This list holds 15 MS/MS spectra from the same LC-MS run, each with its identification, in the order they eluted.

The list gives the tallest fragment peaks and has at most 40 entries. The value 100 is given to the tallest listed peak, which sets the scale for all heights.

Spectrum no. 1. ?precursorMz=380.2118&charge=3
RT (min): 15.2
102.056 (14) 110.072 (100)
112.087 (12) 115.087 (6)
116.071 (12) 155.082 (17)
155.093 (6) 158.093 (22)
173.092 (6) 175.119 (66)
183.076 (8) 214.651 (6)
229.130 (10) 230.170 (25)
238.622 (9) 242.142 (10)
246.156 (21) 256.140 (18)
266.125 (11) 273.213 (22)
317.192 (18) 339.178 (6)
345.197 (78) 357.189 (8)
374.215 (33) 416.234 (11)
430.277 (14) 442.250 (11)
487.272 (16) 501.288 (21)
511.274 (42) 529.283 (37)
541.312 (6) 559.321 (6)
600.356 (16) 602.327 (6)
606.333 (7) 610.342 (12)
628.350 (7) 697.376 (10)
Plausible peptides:
  (tmt)-DPSVHQAR (99%)
Modifications: a TMT 6/10/11-plex tag on the N-terminus
Theoretical neutral mass: 1137.6094 Da
Error: +3.7 ppm
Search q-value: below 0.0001
Neutral mass: 1137.614 Da
Residues whose order the peaks leave open: none
Assigned peaks:
* 110.072 = H immonium
* 112.087 = R-NH3 immonium
* 158.093 = y1-NH3
* 175.119 = y1
* 229.130 = y2-NH3
* 230.170 = intact tag
* 246.156 = y2
* 256.140 = y4++
* 266.125 = internal HQ
* 345.197 = b1
* 357.189 = y3-NH3
* 374.215 = y3
* 442.250 = b2
* 501.288 = a3
* 511.274 = y4
* 529.283 = b3
* 600.356 = a4
* 610.342 = y5
* 628.350 = b4
* 697.376 = y6

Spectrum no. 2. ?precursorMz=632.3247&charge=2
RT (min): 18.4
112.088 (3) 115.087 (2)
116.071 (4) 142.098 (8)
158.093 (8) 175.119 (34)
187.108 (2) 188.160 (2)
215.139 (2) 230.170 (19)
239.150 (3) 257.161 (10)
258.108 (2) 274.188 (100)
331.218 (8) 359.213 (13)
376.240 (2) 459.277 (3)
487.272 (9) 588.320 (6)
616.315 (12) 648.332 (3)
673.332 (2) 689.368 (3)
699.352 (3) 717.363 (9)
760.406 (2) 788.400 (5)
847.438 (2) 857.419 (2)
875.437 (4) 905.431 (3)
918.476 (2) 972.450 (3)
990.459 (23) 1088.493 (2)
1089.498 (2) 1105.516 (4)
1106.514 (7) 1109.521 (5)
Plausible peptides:
  (tmt)-EQETASDVR (99%)
Modifications: a TMT 6/10/11-plex tag on the N-terminus
Theoretical neutral mass: 1262.6305 Da
Error: +3.4 ppm
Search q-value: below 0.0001
Neutral mass: 1262.635 Da
Residues whose order the peaks leave open: none
Assigned peaks:
* 112.088 = R-NH3 immonium
* 158.093 = y1-NH3
* 175.119 = y1
* 230.170 = intact tag
* 257.161 = y2-NH3
* 258.108 = internal QE
* 274.188 = y2
* 331.218 = a1
* 359.213 = b1
* 459.277 = a2
* 487.272 = b2
* 588.320 = a3
* 616.315 = b3
* 648.332 = y6
* 689.368 = a4
* 699.352 = b4-H2O
* 717.363 = b4
* 760.406 = a5
* 788.400 = b5
* 847.438 = a6
* 857.419 = b6-H2O
* 875.437 = b6
* 905.431 = y8
* 972.450 = b7-H2O
* 990.459 = b7

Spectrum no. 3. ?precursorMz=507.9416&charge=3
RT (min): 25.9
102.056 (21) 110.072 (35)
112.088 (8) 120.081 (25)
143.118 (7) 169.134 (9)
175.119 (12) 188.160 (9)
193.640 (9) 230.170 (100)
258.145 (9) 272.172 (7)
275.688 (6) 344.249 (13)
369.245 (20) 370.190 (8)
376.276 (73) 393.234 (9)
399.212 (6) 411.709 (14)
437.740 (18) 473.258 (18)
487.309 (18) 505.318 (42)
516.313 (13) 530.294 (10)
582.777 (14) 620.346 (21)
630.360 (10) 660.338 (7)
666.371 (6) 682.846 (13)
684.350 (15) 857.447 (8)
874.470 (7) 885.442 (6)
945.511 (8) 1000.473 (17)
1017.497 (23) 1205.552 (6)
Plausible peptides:
  (tmt)-REQQMDEK(tmt) (99%)
Modifications: a TMT 6/10/11-plex tag on the N-terminus and a TMT 6/10/11-plex tag on K8
Theoretical neutral mass: 1520.8023 Da
Error: +0.5 ppm
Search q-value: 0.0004
Neutral mass: 1520.803 Da
Residues whose order the peaks leave open: E2-M5
Assigned peaks:
* 102.056 = E immonium
* 112.088 = R-NH3 immonium
* 193.640 = b1++
* 230.170 = intact tag
* 376.276 = y1
* 487.309 = y2-H2O
* 505.318 = y2
* 620.346 = y3
* 885.442 = b5-NH3
* 1000.473 = b6-NH3
* 1017.497 = b6

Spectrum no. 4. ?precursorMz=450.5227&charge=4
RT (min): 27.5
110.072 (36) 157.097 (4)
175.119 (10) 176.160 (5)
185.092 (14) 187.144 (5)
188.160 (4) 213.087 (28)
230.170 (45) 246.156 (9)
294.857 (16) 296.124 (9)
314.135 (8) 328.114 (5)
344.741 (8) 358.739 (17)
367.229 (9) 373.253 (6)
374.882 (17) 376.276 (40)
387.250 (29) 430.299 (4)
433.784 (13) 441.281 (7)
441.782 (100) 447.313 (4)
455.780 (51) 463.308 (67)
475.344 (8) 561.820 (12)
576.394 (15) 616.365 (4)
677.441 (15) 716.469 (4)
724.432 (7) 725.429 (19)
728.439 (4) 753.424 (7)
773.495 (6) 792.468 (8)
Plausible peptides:
  (tmt)-K(tmt)EGHPDTLSK(tmt) (99%)
Modifications: a TMT 6/10/11-plex tag on the N-terminus, a TMT 6/10/11-plex tag on K1 and a TMT 6/10/11-plex tag on K10
Theoretical neutral mass: 1798.0557 Da
Error: +3.3 ppm
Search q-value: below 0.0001
Neutral mass: 1798.062 Da
Residues whose order the peaks leave open: K1-E2
Assigned peaks:
* 110.072 = H immonium
* 185.092 = internal PD-CO
* 213.087 = internal PD
* 230.170 = intact tag
* 296.124 = internal PDT-H2O
* 314.135 = internal PDT
* 358.739 = b2++
* 374.882 = b6+++
* 376.276 = y1
* 387.250 = b3++
* 455.780 = b4++
* 463.308 = y2
* 561.820 = b6++
* 576.394 = y3
* 677.441 = y4
* 716.469 = b2
* 773.495 = b3
* 792.468 = y5

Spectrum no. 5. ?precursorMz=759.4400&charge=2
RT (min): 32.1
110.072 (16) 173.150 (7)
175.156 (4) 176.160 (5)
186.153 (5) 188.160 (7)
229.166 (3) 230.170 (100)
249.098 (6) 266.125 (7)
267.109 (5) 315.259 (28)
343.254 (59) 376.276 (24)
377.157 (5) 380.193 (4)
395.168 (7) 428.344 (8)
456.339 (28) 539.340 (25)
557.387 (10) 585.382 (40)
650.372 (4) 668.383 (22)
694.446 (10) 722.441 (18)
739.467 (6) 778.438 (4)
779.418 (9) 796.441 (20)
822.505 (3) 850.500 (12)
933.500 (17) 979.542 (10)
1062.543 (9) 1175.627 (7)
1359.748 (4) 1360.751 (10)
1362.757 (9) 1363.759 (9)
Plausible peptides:
  (tmt)-LIEHQEYK(tmt) (99%)
Modifications: a TMT 6/10/11-plex tag on the N-terminus and a TMT 6/10/11-plex tag on K8
Theoretical neutral mass: 1516.8655 Da
Error: -0.1 ppm
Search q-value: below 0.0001
Neutral mass: 1516.865 Da
Residues whose order the peaks leave open: none
Assigned peaks:
* 110.072 = H immonium
* 230.170 = intact tag
* 249.098 = internal EH-H2O
* 266.125 = internal HQ
* 267.109 = internal EH
* 315.259 = a1
* 343.254 = b1
* 376.276 = y1
* 377.157 = internal EHQ-H2O
* 380.193 = internal IEH
* 395.168 = internal EHQ
* 428.344 = a2
* 456.339 = b2
* 539.340 = y2
* 557.387 = a3
* 585.382 = b3
* 650.372 = y3-H2O
* 668.383 = y3
* 694.446 = a4
* 722.441 = b4
* 778.438 = y4-H2O
* 779.418 = y4-NH3
* 796.441 = y4
* 822.505 = a5
* 850.500 = b5
* 933.500 = y5
* 979.542 = b6
* 1062.543 = y6
* 1175.627 = y7

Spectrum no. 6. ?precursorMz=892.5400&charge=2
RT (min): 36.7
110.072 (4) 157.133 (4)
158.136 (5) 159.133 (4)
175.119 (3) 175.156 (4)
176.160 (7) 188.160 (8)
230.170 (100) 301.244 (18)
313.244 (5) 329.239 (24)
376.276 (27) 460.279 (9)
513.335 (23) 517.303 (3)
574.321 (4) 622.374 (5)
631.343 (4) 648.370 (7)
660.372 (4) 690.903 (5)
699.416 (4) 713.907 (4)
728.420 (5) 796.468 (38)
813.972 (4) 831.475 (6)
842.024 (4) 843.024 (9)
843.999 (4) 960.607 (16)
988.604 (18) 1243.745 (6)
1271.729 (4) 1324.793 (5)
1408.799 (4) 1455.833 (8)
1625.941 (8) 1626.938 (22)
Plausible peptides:
  (tmt)-VMGGGK(tmt)PWHK(tmt) (99%)
Modifications: a TMT 6/10/11-plex tag on the N-terminus, a TMT 6/10/11-plex tag on K6 and a TMT 6/10/11-plex tag on K10
Theoretical neutral mass: 1783.0536 Da
Error: +6.7 ppm
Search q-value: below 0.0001
Neutral mass: 1783.065 Da
Residues whose order the peaks leave open: none
Assigned peaks:
* 110.072 = H immonium
* 230.170 = intact tag
* 301.244 = a1
* 329.239 = b1
* 376.276 = y1
* 460.279 = b2
* 513.335 = y2
* 517.303 = b3
* 574.321 = b4
* 631.343 = b5
* 699.416 = y3
* 728.420 = y9++
* 796.468 = y4
* 960.607 = a6
* 988.604 = b6
* 1243.745 = a8
* 1271.729 = b8
* 1324.793 = y8
* 1408.799 = b9
* 1455.833 = y9

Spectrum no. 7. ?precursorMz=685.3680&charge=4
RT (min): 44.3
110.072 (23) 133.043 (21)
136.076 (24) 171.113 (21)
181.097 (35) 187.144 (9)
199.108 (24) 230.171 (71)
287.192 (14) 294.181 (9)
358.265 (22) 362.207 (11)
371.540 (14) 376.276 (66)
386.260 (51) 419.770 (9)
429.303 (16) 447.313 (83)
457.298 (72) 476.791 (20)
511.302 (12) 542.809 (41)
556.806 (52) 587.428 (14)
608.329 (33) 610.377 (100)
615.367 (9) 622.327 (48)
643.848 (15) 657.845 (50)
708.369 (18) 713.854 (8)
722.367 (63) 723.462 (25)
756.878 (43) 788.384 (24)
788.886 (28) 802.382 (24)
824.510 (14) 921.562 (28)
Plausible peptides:
  (tmt)-K(tmt)HNNC(cam)MAEC(cam)LTPTIYAK(tmt) (99%)
Modifications: a TMT 6/10/11-plex tag on the N-terminus, a TMT 6/10/11-plex tag on K1, carbamidomethylation on C5, carbamidomethylation on C9 and a TMT 6/10/11-plex tag on K17
Theoretical neutral mass: 2737.4322 Da
Error: +3.9 ppm
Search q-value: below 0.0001
Neutral mass: 2737.443 Da
Residues whose order the peaks leave open: H2-N3, L10-T11
Assigned peaks:
* 110.072 = H immonium
* 133.043 = C(cam) immonium
* 136.076 = Y immonium
* 171.113 = internal TP-CO
* 181.097 = internal TP-H2O
* 199.108 = internal TP
* 230.171 = intact tag
* 358.265 = y1-H2O
* 371.540 = b5+++
* 376.276 = y1
* 419.770 = b3++
* 429.303 = y2-H2O
* 447.313 = y2
* 476.791 = b4++
* 556.806 = b5++
* 587.428 = b1
* 610.377 = y3
* 622.327 = b6++
* 657.845 = b7++
* 713.854 = b8-NH3++
* 722.367 = b8++
* 723.462 = y4
* 802.382 = b9++
* 824.510 = y5
* 921.562 = y6

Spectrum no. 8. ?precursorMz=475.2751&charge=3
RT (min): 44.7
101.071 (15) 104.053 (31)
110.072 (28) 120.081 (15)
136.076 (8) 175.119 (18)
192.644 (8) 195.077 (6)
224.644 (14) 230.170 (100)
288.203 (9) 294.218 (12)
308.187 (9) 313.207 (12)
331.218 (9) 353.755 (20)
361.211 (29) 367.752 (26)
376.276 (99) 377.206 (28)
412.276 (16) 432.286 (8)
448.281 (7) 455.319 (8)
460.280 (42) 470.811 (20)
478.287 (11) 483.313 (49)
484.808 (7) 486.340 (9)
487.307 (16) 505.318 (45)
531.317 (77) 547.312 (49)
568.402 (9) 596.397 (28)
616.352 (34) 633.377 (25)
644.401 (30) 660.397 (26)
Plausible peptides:
  (tmt)-MVALM(ox)QEK(tmt) (98%)
Modifications: a TMT 6/10/11-plex tag on the N-terminus, oxidation on M5 and a TMT 6/10/11-plex tag on K8
Theoretical neutral mass: 1422.7980 Da
Error: +3.8 ppm
Neutral mass: 1422.803 Da
Residues whose order the peaks leave open: none
Assigned peaks:
* 101.071 = Q immonium
* 104.053 = M immonium
* 230.170 = intact tag
* 308.187 = y3-H2O++
* 361.211 = b1
* 376.276 = y1
* 432.286 = a2
* 460.280 = b2
* 487.307 = y2-H2O
* 505.318 = y2
* 531.317 = b3
* 616.352 = y3-NH3
* 633.377 = y3
* 644.401 = b4

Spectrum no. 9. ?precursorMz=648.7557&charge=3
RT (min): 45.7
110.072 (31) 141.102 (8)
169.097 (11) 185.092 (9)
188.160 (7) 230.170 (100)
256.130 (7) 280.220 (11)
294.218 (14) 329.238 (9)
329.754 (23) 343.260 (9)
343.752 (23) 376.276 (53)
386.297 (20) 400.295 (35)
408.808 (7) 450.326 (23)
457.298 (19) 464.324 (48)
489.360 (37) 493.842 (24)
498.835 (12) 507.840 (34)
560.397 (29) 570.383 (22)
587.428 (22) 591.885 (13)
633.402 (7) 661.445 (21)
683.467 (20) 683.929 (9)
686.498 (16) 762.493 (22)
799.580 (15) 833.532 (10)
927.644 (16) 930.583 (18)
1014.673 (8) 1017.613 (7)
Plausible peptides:
  (tmt)-K(tmt)VLQSPATTALK(tmt) (99%)
Modifications: a TMT 6/10/11-plex tag on the N-terminus, a TMT 6/10/11-plex tag on K1 and a TMT 6/10/11-plex tag on K12
Theoretical neutral mass: 1943.2388 Da
Error: +3.3 ppm
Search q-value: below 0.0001
Neutral mass: 1943.245 Da
Residues whose order the peaks leave open: none
Assigned peaks:
* 141.102 = internal PA-CO
* 169.097 = internal PA
* 185.092 = internal SP
* 230.170 = intact tag
* 256.130 = internal SPA
* 294.218 = b1++
* 343.752 = b2++
* 376.276 = y1
* 400.295 = b3++
* 464.324 = b4++
* 489.360 = y2
* 498.835 = b5-H2O++
* 507.840 = b5++
* 560.397 = y3
* 587.428 = b1
* 591.885 = b7++
* 633.402 = b8-H2O++
* 661.445 = y4
* 683.929 = b9-H2O++
* 686.498 = b2
* 762.493 = y5
* 799.580 = b3
* 833.532 = y6
* 927.644 = b4
* 930.583 = y7
* 1014.673 = b5
* 1017.613 = y8

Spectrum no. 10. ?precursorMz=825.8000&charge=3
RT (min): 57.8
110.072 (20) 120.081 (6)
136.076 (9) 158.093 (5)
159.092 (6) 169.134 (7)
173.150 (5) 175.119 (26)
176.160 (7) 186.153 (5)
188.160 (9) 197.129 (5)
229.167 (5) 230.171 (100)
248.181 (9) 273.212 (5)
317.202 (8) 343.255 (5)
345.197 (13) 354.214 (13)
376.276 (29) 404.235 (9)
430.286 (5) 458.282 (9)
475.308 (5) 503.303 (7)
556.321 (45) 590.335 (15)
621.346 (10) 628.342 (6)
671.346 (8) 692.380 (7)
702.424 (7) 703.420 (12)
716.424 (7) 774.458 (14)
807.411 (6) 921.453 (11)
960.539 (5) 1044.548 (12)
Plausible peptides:
  (tmt)-SSVSLAWNK(tmt)PIYDGGAPVR (99%)
Modifications: a TMT 6/10/11-plex tag on the N-terminus and a TMT 6/10/11-plex tag on K9
Theoretical neutral mass: 2474.3687 Da
Error: +3.8 ppm
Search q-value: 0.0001
Neutral mass: 2474.378 Da
Residues whose order the peaks leave open: N8-K9, P10-Y12, G14-V18
Assigned peaks:
* 136.076 = Y immonium
* 158.093 = y1-NH3
* 159.092 = W immonium
* 169.134 = internal PV-CO
* 175.119 = y1
* 197.129 = internal PV
* 230.171 = intact tag
* 317.202 = b1
* 354.214 = y3-NH3
* 404.235 = b2
* 475.308 = a3
* 503.303 = b3
* 556.321 = y6
* 590.335 = b4
* 671.346 = y7
* 703.420 = b5
* 716.424 = b9++
* 774.458 = b6
* 960.539 = b7
* 1044.548 = y10

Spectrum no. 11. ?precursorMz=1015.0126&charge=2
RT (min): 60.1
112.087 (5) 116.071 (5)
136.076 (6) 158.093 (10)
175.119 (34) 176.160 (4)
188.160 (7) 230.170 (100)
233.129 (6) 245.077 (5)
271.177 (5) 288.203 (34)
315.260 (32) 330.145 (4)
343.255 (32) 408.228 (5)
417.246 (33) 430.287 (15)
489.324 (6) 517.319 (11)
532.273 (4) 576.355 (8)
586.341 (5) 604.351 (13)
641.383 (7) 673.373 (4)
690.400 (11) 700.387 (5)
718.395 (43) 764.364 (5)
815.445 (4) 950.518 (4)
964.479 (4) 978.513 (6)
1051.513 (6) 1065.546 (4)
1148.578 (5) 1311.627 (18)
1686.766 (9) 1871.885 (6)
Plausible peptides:
  (tmt)-ISSSNPYSTVTMDELR (99%)
Modifications: a TMT 6/10/11-plex tag on the N-terminus
Theoretical neutral mass: 2028.0037 Da
Error: +3.4 ppm
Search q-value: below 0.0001
Neutral mass: 2028.011 Da
Residues whose order the peaks leave open: T9-V10, T11-M12
Assigned peaks:
* 112.087 = R-NH3 immonium
* 136.076 = Y immonium
* 158.093 = y1-NH3
* 175.119 = y1
* 230.170 = intact tag
* 245.077 = internal DE
* 271.177 = y2-NH3
* 288.203 = y2
* 315.260 = a1
* 343.255 = b1
* 417.246 = y3
* 430.287 = b2
* 489.324 = a3
* 517.319 = b3
* 532.273 = y4
* 576.355 = a4
* 586.341 = b4-H2O
* 604.351 = b4
* 690.400 = a5
* 700.387 = b5-H2O
* 718.395 = b5
* 764.364 = y6
* 815.445 = b6
* 950.518 = a7
* 964.479 = y8
* 978.513 = b7
* 1051.513 = y9
* 1065.546 = b8
* 1148.578 = b9-H2O
* 1311.627 = y11
* 1686.766 = y15

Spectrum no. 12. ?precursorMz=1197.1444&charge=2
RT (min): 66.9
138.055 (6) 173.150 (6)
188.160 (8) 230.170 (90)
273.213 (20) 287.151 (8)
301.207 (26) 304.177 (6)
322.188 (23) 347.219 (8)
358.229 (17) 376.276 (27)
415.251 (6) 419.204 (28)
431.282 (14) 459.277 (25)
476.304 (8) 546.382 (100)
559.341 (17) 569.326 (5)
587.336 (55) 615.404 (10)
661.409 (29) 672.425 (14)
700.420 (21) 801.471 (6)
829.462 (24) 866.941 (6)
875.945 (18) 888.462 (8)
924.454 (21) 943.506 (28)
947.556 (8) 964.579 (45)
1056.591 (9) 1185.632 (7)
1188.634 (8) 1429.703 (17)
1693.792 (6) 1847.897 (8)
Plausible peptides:
  (tmt)-AGTQIENIEEDFRDGLK(tmt) (99%)
Modifications: a TMT 6/10/11-plex tag on the N-terminus and a TMT 6/10/11-plex tag on K17
Theoretical neutral mass: 2392.2640 Da
Error: +4.3 ppm
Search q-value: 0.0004
Neutral mass: 2392.274 Da
Residues whose order the peaks leave open: E10-D11, F12-R13, G15-L16
Assigned peaks:
* 230.170 = intact tag
* 273.213 = a1
* 301.207 = b1
* 304.177 = internal FR
* 358.229 = b2
* 376.276 = y1
* 419.204 = internal DFR
* 431.282 = a3
* 459.277 = b3
* 546.382 = y3
* 559.341 = a4
* 569.326 = b4-H2O
* 587.336 = b4
* 661.409 = y4
* 672.425 = a5
* 700.420 = b5
* 801.471 = a6
* 829.462 = b6
* 866.941 = b13++
* 924.454 = b14++
* 943.506 = b7
* 947.556 = y6-NH3
* 964.579 = y6
* 1056.591 = b8
* 1185.632 = b9
* 1188.634 = p-NH3++
* 1429.703 = b11
* 1847.897 = b14

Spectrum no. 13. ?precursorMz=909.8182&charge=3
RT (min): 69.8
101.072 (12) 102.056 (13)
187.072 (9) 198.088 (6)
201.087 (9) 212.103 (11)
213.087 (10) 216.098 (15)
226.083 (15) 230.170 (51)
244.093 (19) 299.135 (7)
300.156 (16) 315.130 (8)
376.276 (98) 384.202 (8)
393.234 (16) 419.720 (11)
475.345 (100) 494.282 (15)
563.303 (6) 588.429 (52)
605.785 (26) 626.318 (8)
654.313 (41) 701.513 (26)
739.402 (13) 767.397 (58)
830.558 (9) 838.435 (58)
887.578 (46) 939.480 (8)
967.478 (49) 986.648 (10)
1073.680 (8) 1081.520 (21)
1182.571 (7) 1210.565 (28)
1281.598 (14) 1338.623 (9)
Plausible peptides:
  (tmt)-YTC(cam)LAENEAGSQTSVGELIVK(tmt) (99%)
Modifications: a TMT 6/10/11-plex tag on the N-terminus, carbamidomethylation on C3 and a TMT 6/10/11-plex tag on K21
Theoretical neutral mass: 2726.4202 Da
Error: +4.6 ppm
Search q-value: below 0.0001
Neutral mass: 2726.433 Da
Residues whose order the peaks leave open: S11-T13
Assigned peaks:
* 101.072 = Q immonium
* 102.056 = E immonium
* 187.072 = internal GE
* 198.088 = internal SQ-H2O
* 201.087 = internal AE
* 216.098 = internal SQ
* 226.083 = internal EN-H2O
* 230.170 = intact tag
* 244.093 = internal EN
* 300.156 = internal GEL
* 315.130 = internal AEN
* 376.276 = y1
* 393.234 = b1
* 475.345 = y2
* 494.282 = b2
* 588.429 = y3
* 626.318 = a3
* 654.313 = b3
* 701.513 = y4
* 739.402 = a4
* 767.397 = b4
* 830.558 = y5
* 838.435 = b5
* 887.578 = y6
* 939.480 = a6
* 967.478 = b6
* 986.648 = y7
* 1073.680 = y8
* 1081.520 = b7
* 1182.571 = a8
* 1210.565 = b8
* 1281.598 = b9
* 1338.623 = b10

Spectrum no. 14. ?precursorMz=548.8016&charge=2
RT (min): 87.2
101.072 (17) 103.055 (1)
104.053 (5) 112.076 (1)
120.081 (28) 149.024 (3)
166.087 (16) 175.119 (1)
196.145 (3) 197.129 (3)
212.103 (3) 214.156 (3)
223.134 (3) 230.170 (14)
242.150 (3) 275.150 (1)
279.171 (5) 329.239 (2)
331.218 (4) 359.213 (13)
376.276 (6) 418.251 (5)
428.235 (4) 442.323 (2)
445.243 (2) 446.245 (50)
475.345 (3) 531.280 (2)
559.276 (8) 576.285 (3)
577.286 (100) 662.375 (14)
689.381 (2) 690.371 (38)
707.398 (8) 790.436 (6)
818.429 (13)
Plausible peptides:
  (tmt)-ESMIQLF (99%)
Modifications: a TMT 6/10/11-plex tag on the N-terminus
Theoretical neutral mass: 1095.5837 Da
Error: +4.5 ppm
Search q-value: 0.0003
Neutral mass: 1095.589 Da
Residues whose order the peaks leave open: none
Assigned peaks:
* 101.072 = Q immonium
* 104.053 = M immonium
* 120.081 = F immonium
* 166.087 = y1
* 214.156 = internal IQ-CO
* 230.170 = intact tag
* 242.150 = internal IQ
* 279.171 = y2
* 331.218 = a1
* 359.213 = b1
* 418.251 = a2
* 428.235 = b2-H2O
* 446.245 = b2
* 559.276 = b3-H2O
* 577.286 = b3
* 662.375 = a4
* 690.371 = b4
* 790.436 = a5
* 818.429 = b5

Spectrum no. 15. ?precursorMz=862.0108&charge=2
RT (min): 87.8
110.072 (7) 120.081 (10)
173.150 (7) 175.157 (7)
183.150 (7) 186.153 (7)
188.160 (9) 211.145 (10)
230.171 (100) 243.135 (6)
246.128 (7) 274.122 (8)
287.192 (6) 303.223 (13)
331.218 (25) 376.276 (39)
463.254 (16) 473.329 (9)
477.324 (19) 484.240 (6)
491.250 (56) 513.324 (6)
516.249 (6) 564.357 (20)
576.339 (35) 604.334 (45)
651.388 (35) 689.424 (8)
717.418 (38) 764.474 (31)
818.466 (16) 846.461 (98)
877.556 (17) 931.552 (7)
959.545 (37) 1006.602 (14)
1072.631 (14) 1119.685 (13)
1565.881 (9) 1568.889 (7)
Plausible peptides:
  (tmt)-TC(cam)ILEILSSTK(tmt) (99%)
Modifications: a TMT 6/10/11-plex tag on the N-terminus, carbamidomethylation on C2 and a TMT 6/10/11-plex tag on K11
Theoretical neutral mass: 1722.0003 Da
Error: +3.9 ppm
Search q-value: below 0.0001
Neutral mass: 1722.007 Da
Residues whose order the peaks leave open: none
Assigned peaks:
* 230.171 = intact tag
* 243.135 = internal LE
* 246.128 = internal C(cam)I-CO
* 274.122 = internal C(cam)I
* 303.223 = a1
* 331.218 = b1
* 376.276 = y1
* 463.254 = a2
* 477.324 = y2
* 491.250 = b2
* 516.249 = internal C(cam)ILE
* 564.357 = y3
* 576.339 = a3
* 604.334 = b3
* 651.388 = y4
* 689.424 = a4
* 717.418 = b4
* 764.474 = y5
* 818.466 = a5
* 846.461 = b5
* 877.556 = y6
* 931.552 = a6
* 959.545 = b6
* 1006.602 = y7
* 1072.631 = b7
* 1119.685 = y8

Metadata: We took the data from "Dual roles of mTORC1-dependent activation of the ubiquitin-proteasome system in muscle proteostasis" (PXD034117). Material from Mus musculus was analysed. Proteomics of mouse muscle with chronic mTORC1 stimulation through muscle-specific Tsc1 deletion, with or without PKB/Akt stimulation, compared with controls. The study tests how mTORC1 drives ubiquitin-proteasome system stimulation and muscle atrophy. Sample conditions: material: skeletal muscle. Enzyme used for proteolysis: trypsin. Acquisition was done on Q Exactive HF.